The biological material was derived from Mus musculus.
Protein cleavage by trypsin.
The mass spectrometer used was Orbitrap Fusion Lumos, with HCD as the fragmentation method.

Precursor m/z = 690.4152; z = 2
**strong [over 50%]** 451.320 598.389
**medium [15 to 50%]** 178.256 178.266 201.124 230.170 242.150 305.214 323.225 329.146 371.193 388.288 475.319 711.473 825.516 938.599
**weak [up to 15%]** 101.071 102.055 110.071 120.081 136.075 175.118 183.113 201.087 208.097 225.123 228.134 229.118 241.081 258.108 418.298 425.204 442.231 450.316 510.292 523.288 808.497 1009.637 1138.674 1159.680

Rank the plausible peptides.
LQEALNLFK[TMTpro]
Conf.: 99%

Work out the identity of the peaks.
451.32 = y1, 598.39 = y2, 711.47 = y3, 825.52 = y4, 938.60 = y5, 1009.64 = y6, 1138.67 = y7, 242.15 = b2, 371.19 = b3, 442.23 = b4, 808.50 = y4-NH3, 225.12 = b2-NH3, 425.20 = b4-NH3, 201.09 = int EA, 228.13 = int LN, 258.11 = int QE, 329.15 = int QEA, 101.07 = imm Q, 102.06 = imm E, 120.08 = imm F, 305.21 = cleaved tag